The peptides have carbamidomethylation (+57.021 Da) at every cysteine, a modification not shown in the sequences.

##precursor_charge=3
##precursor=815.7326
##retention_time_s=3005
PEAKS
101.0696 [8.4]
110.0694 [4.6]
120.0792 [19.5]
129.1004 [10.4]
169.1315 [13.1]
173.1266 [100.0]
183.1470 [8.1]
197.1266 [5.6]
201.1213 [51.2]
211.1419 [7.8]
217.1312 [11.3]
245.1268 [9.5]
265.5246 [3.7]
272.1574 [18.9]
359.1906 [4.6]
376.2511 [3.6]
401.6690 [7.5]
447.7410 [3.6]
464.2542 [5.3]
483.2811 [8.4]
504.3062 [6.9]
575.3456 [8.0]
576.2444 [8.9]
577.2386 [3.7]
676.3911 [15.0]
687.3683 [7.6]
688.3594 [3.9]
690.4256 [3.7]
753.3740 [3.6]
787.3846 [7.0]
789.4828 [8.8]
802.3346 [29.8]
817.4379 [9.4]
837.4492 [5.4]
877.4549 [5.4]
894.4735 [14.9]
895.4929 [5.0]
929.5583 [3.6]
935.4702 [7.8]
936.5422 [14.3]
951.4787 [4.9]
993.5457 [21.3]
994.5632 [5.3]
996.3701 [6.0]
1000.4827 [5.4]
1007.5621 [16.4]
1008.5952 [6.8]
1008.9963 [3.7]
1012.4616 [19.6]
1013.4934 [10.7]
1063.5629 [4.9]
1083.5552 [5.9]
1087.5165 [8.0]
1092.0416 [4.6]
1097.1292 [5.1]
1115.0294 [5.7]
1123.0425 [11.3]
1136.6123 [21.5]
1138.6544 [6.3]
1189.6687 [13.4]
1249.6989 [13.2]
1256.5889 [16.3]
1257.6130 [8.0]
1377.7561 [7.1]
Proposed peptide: SIASADM(ox)DFNQLEAFLTAQTKK
Confidence in the match: confident
Modified residues: oxidation on M7 | Monoisotopic mass: 2444.1893 Da | Mass error: -5.5 ppm | Share of listed intensity explained: 50% | Bond coverage: 14 of 21 | From protein: COMM domain-containing protein 1 (COMMD1, Q8N668) | Residues: 61-82 | Precursor neutral mass: 2444.176 Da
Matched peaks: {"101.0696": "immonium Q", "120.0792": "immonium F", "129.1004": "y1-18", "173.1266": "a2", "201.1213": "b2", "272.1574": "b3", "359.1906": "b4", "376.2511": "y3", "504.3062": "y4", "575.3456": "y5", "676.3911": "y6", "789.4828": "y7", "877.4549": "y15(2+)", "936.5422": "y8", "1007.5621": "y9", "1087.5165": "y19(2+)", "1123.0425": "y20(2+)", "1136.6123": "y10", "1249.6989": "y11", "1377.7561": "y12"}

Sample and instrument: The sample under study is from Homo sapiens. Protein digestion was performed with trypsin. Fragmentation mode: HCD.